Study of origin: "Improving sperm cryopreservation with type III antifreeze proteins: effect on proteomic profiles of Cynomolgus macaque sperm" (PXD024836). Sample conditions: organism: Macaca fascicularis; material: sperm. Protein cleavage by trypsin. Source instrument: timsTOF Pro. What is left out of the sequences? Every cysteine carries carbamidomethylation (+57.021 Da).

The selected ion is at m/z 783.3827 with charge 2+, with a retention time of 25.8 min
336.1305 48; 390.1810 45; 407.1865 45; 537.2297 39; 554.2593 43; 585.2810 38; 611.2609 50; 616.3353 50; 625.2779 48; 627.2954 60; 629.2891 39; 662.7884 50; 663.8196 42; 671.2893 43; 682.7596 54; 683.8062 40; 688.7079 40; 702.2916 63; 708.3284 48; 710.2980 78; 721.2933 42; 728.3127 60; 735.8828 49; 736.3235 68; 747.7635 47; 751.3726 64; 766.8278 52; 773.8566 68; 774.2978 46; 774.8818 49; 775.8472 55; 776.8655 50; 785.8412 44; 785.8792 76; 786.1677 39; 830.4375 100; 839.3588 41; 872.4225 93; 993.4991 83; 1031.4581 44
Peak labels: 830.44 -> y8+ | 993.50 -> y9+ +Y | 736.32 -> b6+ | 774.88 -> prec-NH3++
Candidates, best first:
1. TPVQM[+15.9949]YPGPTVMTK - 60%
2. something unlisted - 40%
Measured neutral mass: 1564.751 Da